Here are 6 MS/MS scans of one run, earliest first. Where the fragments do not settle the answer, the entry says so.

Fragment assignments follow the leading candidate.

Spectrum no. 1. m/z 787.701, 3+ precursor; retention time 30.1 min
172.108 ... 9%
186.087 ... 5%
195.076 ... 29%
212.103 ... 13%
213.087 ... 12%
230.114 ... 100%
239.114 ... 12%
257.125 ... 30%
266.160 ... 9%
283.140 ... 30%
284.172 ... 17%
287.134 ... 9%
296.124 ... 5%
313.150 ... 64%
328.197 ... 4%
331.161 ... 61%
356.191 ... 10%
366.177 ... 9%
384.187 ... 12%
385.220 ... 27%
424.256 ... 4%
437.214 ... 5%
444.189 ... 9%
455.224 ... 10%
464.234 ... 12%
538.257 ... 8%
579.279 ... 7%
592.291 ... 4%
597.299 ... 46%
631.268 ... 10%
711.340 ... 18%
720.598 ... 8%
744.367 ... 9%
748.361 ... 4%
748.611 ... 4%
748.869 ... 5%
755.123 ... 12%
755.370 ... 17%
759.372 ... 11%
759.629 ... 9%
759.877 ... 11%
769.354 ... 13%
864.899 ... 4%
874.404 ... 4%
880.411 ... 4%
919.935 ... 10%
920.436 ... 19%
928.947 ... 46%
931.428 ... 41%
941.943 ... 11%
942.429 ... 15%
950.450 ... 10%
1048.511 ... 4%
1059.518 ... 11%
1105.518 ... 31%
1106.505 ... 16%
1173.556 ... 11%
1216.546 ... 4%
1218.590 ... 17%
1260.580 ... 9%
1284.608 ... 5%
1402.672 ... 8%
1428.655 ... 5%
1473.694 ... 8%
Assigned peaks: none made
Candidates, best first: unidentified
Observed mass: 2360.081 Da

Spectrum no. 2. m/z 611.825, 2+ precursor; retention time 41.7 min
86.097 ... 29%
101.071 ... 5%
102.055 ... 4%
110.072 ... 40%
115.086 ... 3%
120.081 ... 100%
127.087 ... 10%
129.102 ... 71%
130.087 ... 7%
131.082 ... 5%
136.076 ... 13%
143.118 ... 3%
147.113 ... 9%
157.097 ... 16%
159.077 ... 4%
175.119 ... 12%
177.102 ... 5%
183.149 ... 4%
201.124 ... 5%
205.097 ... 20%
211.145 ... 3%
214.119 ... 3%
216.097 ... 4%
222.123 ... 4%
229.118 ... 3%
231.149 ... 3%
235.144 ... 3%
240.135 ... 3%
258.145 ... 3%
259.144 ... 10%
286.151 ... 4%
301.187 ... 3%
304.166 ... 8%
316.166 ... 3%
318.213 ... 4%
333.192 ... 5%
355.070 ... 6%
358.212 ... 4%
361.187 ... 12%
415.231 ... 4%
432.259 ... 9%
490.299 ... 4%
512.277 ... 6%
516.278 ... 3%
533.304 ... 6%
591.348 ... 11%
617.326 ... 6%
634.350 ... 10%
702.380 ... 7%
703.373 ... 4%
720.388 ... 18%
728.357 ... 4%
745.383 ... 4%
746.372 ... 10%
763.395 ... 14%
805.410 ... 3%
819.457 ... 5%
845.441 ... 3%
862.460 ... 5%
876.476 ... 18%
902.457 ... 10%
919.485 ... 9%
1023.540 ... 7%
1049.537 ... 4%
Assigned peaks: 147.113 y1 | 318.213 y2 | 432.259 y3 | 533.304 y4 | 634.350 y5 | 763.395 y6 | 862.460 y7 | 919.485 y8 | 157.097 b2 | 304.166 b3 | 361.187 b4 | 130.087 y1-NH3 | 301.187 y2-NH3 | 415.231 y3-NH3 | 516.278 y4-NH3 | 617.326 y5-NH3 | 745.383 y6-H2O | 746.372 y6-NH3 | 845.441 y7-NH3 | 902.457 y8-NH3 | 286.151 b3-H2O | 129.102 a2 | 333.192 a4 | 177.102 internal-FG-CO | 201.124 internal-VE-CO | 205.097 internal-FG | 216.097 internal-TN | 229.118 internal-VE | 102.055 E immonium | 120.081 F immonium
Candidates, best first:
1. GVFGVETTNK[Carbamyl]K, 90%
Cleavages seen: 9 of 10
Source protein: Chloride intracellular channel (DPMN_043868, A0A9D4D3I0)
Location: 263-273
Observed mass: 1221.635 Da

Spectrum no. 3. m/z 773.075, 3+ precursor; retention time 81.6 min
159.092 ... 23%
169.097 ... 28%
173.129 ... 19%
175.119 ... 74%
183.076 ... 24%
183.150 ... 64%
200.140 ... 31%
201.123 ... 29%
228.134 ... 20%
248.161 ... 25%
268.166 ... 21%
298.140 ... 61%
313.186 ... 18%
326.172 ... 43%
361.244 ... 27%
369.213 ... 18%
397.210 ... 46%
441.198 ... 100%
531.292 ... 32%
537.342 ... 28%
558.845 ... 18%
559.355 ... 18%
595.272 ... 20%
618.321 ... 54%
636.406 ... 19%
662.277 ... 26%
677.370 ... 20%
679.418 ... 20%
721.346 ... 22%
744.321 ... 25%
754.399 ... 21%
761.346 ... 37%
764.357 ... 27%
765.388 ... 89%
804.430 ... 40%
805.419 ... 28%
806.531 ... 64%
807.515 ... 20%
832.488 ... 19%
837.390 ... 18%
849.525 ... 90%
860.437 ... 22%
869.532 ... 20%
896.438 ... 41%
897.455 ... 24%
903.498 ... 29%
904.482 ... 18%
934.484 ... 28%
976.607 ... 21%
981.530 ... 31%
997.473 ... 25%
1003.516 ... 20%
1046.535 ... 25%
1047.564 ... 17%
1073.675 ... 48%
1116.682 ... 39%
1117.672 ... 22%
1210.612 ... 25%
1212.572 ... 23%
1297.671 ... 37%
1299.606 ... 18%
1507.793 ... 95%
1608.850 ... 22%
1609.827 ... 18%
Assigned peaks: 248.161 y2 | 361.244 y3 | 679.418 y5 | 849.525 y7 | 1116.682 y10 | 558.845 y10++ | 662.277 b6 | 761.346 b7 | 832.488 y7-NH3 | 744.321 b7-NH3
Candidates, best first:
1. YSNPAEVPIDDPGIGLFK[Carbamyl]ITK, 40%
2. something unlisted, 60%
Observed mass: 2316.203 Da

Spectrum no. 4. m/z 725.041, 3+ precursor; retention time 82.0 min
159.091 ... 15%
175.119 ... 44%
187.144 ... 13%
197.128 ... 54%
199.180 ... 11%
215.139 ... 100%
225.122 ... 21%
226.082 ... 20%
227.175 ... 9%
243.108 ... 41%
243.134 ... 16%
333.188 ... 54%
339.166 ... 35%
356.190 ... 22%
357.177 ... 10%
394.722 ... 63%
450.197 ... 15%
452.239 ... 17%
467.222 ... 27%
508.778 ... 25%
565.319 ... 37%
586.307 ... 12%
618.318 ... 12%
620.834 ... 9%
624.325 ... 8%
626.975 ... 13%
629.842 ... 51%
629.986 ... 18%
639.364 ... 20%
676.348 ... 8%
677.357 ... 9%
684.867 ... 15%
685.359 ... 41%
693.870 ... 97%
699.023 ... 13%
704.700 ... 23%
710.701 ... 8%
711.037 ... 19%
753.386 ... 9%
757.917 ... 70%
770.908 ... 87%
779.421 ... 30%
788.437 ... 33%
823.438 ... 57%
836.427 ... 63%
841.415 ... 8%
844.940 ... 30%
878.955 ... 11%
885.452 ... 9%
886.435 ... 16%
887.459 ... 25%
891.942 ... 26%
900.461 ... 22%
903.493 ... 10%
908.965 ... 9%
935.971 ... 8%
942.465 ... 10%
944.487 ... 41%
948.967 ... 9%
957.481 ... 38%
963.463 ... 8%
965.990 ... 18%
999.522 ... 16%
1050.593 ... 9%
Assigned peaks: 175.119 y1 | 333.188 y3 | 788.437 y7 | 394.722 y7++ | 452.239 y8++ | 508.778 y9++ | 565.319 y10++ | 629.842 y11++ | 693.870 y12++ | 779.421 y13++ | 844.940 y14++ | 908.965 y15++ | 965.990 y16++ | 243.134 b2 | 357.177 b3 | 586.307 y5-H2O | 885.452 y8-H2O | 886.435 y8-NH3 | 999.522 y9-NH3 | 620.834 y11-H2O++ | 684.867 y12-H2O++ | 685.359 y12-NH3++ | 770.908 y13-NH3++ | 836.427 y14-NH3++ | 900.461 y15-NH3++ | 957.481 y16-NH3++ | 225.122 b2-H2O | 339.166 b3-H2O | 467.222 b4-H2O | 215.139 a2 | 199.180 internal-IL-CO | 227.175 internal-IL | 243.108 internal-NQ | 356.190 internal-INQ
Candidates, best first:
1. EINQMK[Carbamyl]QEILDAIRDSAR, 85%
2. something unlisted, 15%
Cleavages seen: 12 of 17
Source protein: VASP tetramerisation domain-containing protein (DPMN_089141, A0A9D4KW75)
Location: 76-93
Observed mass: 2172.101 Da

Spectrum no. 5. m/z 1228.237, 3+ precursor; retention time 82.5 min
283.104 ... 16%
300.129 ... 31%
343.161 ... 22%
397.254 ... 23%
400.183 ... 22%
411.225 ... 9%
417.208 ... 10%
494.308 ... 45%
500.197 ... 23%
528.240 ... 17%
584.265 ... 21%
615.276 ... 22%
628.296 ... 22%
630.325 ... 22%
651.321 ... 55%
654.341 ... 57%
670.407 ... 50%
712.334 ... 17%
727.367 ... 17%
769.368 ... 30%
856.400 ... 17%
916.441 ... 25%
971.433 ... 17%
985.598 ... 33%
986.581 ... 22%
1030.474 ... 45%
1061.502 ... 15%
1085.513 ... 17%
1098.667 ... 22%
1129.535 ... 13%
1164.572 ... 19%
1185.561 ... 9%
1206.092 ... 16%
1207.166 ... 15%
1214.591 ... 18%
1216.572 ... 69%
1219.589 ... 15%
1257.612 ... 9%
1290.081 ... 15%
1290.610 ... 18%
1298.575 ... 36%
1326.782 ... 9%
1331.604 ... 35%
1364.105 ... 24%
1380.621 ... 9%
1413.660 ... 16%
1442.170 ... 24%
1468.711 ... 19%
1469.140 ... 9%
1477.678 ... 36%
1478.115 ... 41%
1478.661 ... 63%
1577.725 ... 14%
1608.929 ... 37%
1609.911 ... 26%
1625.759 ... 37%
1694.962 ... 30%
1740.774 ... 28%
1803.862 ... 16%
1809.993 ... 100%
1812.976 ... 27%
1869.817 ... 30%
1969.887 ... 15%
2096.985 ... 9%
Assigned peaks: 397.254 y3 | 494.308 y4 | 654.341 y5 | 769.368 y6 | 916.441 y7 | 1030.474 y8 | 1129.535 y9 | 1216.572 y10 | 1331.604 y11 | 1478.661 y12 | 1625.759 y13 | 1740.774 y14 | 1869.817 y15 | 2096.985 y17 | 1185.561 y20++ | 1298.575 y22++ | 1364.105 y23++ | 1413.660 y24++ | 1442.170 y25++ | 1477.678 y26++ | 1577.725 y28++ | 343.161 b3 | 400.183 b4 | 528.240 b5 | 615.276 b6 | 856.400 b9 | 1290.081 y22-NH3++ | 1469.140 y26-NH3++ | 300.129 internal-NGQ | 500.197 internal-PESAD | 628.296 internal-PESADK
Candidates, best first:
1. DINGQSIAGVMPESADKVEDFFDSVNFDC[Carbamidomethyl]PHLK picked at isotope +1, 99%
Cleavages seen: 24 of 32
Source protein: Chloride intracellular channel (DPMN_043868, A0A9D4D3I0)
Location: 95-127
Observed mass: 3681.689 Da (M+1 peak)

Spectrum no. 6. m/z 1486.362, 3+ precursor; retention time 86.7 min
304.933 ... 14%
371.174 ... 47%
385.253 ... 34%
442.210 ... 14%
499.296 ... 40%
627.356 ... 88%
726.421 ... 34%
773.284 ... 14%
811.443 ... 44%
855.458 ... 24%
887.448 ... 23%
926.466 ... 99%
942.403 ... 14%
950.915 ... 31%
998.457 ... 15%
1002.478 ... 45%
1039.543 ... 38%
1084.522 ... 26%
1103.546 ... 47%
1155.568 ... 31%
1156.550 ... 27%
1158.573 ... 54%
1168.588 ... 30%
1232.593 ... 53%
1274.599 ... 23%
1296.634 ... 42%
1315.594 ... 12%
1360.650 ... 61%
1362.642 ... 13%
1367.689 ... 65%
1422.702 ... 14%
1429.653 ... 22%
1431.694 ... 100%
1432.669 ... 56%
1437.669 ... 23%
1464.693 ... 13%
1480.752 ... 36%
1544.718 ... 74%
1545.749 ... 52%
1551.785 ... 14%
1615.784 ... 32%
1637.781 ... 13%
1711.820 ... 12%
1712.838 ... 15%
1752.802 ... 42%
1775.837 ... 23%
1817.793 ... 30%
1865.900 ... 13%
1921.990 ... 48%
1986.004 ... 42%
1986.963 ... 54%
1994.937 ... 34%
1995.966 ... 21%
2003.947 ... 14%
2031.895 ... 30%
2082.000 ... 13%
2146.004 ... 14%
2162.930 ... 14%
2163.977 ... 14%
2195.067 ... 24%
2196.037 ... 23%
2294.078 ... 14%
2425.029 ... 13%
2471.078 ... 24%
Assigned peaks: 385.253 y3 | 499.296 y4 | 627.356 y5 | 726.421 y6 | 855.458 y7 | 1103.546 y9 | 1232.593 y10 | 1360.650 y11 | 1431.694 y12 | 1615.784 y14 | 1775.837 y15 | 1986.004 y17 | 2146.004 y18 | 811.443 b7 | 926.466 b8 | 1084.522 b10 | 1155.568 b11 | 1315.594 b12 | 1429.653 b13 | 1817.793 b16 | 2031.895 b18 | 2162.930 b19 | 1039.543 y9-CH4SO | 1168.588 y10-CH4SO | 1367.689 y12-CH4SO | 2082.000 y18-CH4SO | 950.915 b17-H2O++ | 371.174 internal-C[Carbamidomethyl]PL | 442.210 internal-PLC[Carbamidomethyl]A
Candidates, best first:
1. IREQNGIDGTAC[Carbamidomethyl]NDC[Carbamidomethyl]LTIMFC[Carbamidomethyl]PLC[Carbamidomethyl]ALAQETM[Oxidation]EVQNIPR picked at isotope +2, 90%
Cleavages seen: 22 of 37
Source protein: Uncharacterized protein (DPMN_188358, A0A9D4I9V3)
Location: 66-103
Observed mass: 4456.064 Da (M+2 peak)

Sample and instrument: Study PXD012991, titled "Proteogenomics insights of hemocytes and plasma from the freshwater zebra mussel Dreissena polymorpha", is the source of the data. In terms of species, the sample is from Dreissena polymorpha. The sample was digested using trypsin. Mass spectrometer used: Q Exactive.